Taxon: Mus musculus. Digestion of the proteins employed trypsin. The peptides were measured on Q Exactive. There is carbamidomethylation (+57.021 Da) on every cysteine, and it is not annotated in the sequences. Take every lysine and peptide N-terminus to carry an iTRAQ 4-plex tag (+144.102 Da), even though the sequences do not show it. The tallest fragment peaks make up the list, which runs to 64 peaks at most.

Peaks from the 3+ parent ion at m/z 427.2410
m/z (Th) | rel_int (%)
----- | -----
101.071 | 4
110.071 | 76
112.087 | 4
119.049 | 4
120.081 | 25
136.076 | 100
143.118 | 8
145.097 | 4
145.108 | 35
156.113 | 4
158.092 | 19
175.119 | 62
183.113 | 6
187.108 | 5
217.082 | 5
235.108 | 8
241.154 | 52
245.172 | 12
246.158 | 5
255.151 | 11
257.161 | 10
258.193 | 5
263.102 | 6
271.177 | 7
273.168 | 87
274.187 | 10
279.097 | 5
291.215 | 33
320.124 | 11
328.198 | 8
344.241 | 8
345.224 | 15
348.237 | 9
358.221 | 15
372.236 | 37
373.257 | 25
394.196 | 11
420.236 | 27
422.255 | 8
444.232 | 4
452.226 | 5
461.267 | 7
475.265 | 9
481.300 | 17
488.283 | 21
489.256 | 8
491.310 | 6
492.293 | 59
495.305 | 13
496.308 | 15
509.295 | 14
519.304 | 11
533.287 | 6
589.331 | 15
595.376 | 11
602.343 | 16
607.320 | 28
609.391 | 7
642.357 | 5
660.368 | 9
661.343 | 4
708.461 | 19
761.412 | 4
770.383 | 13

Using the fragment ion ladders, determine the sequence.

A precursor at m/z 427.2410 with charge 3+ means a neutral mass of 1278.701 Da.

Beginning at water plus a proton (19.018), read the y ions from the C-terminus:
y1 175.119: +156.101 = R
y2 274.187: +99.068 = V
y3 373.257: +99.070 = V
y4 488.283: +115.026 = D
y5 589.331: +101.048 = T
y6 660.368: +71.037 = A
y7 761.412: +101.044 = T
Subtracting the last y ion from MH+: 518.30 = a stretch that the mass alone does not identify

Starting from a proton (1.007), the b series reads from the N-terminus:
b1 273.168: +272.161 = Q with the terminal +144.10
b2 420.236: +147.068 = F
b3 519.304: +99.068 = V

The matched sequence, QFVTATDVVR, has a theoretical mass of 1278.705 Da.

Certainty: secure
Fragment assignments: imm(Q) (101.071), imm(R-NH3) (112.087), imm(F) (120.081), cleaved tag (145.108), y1-NH3 (158.092), y1 (175.119), a1 (245.172), y2-NH3 (257.161), b1 (273.168), y2 (274.187), y3 (373.257), b2 (420.236), y4 (488.283), a3 (491.310), b3 (519.304), y5 (589.331), b4-H2O (602.343), y6-H2O (642.357), y6 (660.368), y7 (761.412)